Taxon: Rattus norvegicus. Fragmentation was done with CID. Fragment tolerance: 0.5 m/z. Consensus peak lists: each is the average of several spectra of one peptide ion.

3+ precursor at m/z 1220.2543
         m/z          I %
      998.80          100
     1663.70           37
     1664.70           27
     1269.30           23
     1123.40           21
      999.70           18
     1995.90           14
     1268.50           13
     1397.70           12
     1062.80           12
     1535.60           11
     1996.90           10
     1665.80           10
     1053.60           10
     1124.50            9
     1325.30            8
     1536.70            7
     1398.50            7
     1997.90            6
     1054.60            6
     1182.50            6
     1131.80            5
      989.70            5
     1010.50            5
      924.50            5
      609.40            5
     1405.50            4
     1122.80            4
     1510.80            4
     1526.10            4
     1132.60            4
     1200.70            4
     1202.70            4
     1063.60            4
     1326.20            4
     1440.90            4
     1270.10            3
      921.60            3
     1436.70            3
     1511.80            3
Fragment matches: y5 609.40, y15^2 921.60, y7 924.50, y17^2 998.80, b10 1010.50, y8 1053.60, y8 isotope 1054.60, y18^2 1062.80, b11 1123.40, b11 isotope 1124.50, b22^2 1131.80, y9 1182.50, b12-H2O 1202.70, y22^2 1268.50, y23^2 1325.30, y11 1397.70, y11 isotope 1398.50, y24^2 1405.50, b14 1436.70, y25^2 1440.90, y12 1510.80, y12 isotope 1511.80, b28^2 1526.10, b15 1535.60, b15 isotope 1536.70, b16 1663.70, b16 isotope 1664.70, y17 1995.90, y17 isotope 1996.90
Peptide call: GHALGETLAC(cam)LPSEVQPGPSFLSQEEWESLFSR [fairly confident, 90%]
Modified residues: carbamidomethylation on C10; Bond coverage: 14 of 32; Protein: Fatty acid synthase (Fasn, P12785); Order not shown by the fragments: G1-L8, P12-E14, P17-G18, P19-F21, S23-Q24, W27-E28, S29-R33